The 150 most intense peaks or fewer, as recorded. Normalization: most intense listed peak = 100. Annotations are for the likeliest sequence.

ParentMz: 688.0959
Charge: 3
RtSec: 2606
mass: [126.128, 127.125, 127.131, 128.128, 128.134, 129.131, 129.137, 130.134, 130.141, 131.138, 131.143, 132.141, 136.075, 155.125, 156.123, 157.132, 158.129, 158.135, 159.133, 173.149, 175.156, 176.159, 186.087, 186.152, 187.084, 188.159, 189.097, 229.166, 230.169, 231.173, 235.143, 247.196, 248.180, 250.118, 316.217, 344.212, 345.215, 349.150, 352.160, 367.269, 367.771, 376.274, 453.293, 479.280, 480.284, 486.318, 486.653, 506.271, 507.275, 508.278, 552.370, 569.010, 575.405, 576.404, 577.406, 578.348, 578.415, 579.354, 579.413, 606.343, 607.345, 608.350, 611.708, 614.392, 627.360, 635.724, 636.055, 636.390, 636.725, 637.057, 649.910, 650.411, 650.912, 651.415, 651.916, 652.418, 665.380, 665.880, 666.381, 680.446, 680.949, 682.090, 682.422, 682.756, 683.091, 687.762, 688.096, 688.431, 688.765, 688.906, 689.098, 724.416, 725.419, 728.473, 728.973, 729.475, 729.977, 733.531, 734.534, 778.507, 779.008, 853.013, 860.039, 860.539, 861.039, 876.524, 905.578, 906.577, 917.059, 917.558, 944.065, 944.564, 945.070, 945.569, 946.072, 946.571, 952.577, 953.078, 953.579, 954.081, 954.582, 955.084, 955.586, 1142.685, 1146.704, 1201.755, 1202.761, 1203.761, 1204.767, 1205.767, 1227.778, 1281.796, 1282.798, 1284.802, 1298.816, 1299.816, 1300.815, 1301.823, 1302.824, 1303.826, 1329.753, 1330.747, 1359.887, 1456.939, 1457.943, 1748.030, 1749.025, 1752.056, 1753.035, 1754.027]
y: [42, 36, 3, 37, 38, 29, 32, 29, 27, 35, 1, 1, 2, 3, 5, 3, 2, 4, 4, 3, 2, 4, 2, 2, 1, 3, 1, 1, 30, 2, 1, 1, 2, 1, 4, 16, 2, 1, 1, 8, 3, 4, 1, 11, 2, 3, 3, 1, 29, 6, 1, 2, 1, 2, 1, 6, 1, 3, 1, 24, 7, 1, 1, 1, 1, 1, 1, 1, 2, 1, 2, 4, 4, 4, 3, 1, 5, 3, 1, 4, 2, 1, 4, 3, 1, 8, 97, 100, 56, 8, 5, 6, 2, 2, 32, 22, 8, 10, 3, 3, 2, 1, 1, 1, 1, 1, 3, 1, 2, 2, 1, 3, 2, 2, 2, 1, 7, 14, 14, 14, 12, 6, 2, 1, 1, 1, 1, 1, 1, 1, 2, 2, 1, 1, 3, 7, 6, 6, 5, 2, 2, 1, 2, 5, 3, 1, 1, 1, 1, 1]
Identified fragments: 126.128 tag reporter, 127.125 tag reporter, 127.131 tag reporter, 128.128 tag reporter, 128.134 tag reporter, 129.131 tag reporter, 129.137 tag reporter, 130.134 tag reporter, 130.141 tag reporter, 131.138 tag reporter, 131.143 tag reporter, 132.141 tag reporter M+1, 136.075 imm Y, 230.169 whole tag, 231.173 whole tag M+1, 316.217 a1, 344.212 b1, 345.215 b1 M+1, 367.269 y2++, 367.771 y2++ M+1, 376.274 y1, 453.293 y4++, 479.280 a2, 480.284 a2 M+1, 486.318 y7+++, 486.653 y7+++ M+1, 507.275 b2, 508.278 b2 M+1, 552.370 int. PPK[TMT6plex], 578.348 a3, 579.354 a3 M+1, 606.343 b3, 607.345 b3 M+1, 608.350 b3 M+2, 627.360 int. PK[TMT6plex]GD, 665.380 b8++, 665.880 b8++ M+1, 666.381 b8++ M+2, 680.446 y6++, 680.949 y6++ M+1, 682.090 prec-H2O+++, 682.422 prec-NH3+++, 682.756 prec-NH3+++ M+1, 683.091 prec-NH3+++ M+2, 688.096 prec+++, 688.431 prec+++ M+1, 688.765 prec+++ M+2, 689.098 prec+++ M+3, 724.416 int. PPK[TMT6plex]GD, 725.419 int. PPK[TMT6plex]GD M+1, 728.973 y7++, 729.475 y7++ M+1, 729.977 y7++ M+2, 733.531 y2, 734.534 y2 M+1, 778.507 y8++, 779.008 y8++ M+1, 860.039 y9++, 860.539 y9++ M+1, 861.039 y9++ M+2, 905.578 y4, 906.577 y4 M+1, 1329.753 b8, 1330.747 b8 M+1, 1359.887 y6, 1456.939 y7, 1457.943 y7 M+1
Matches: {"[TMT6plex]-NYVPPK[TMT6plex]GDK[TMT6plex]K[TMT6plex]": "99%"}
Modified residues: a TMT 6/10/11-plex tag on the N-terminus, a TMT 6/10/11-plex tag on K6, a TMT 6/10/11-plex tag on K9 and a TMT 6/10/11-plex tag on K10; Formula: C84[13C]16H164N18[15N]4O23; Theoretical neutral mass: 2061.2758 Da; Cleavages seen: 7 of 9; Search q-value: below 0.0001; From protein: High mobility group protein B2 (Hmgb2, P30681); Residues: 77-86; Precursor neutral mass: 2061.266 Da

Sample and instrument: The origin of the sample is Mus musculus. Conditions of this sample: material: CD4+ T cell blasts; extract: streptavidin affinity purification; mixed: p110δ-AviTag vs control pull-down, unstimulated vs TCR-stimulated. The protein sample was treated with trypsin for digestion. Fragmentation: HCD; instrument: Q Exactive Plus.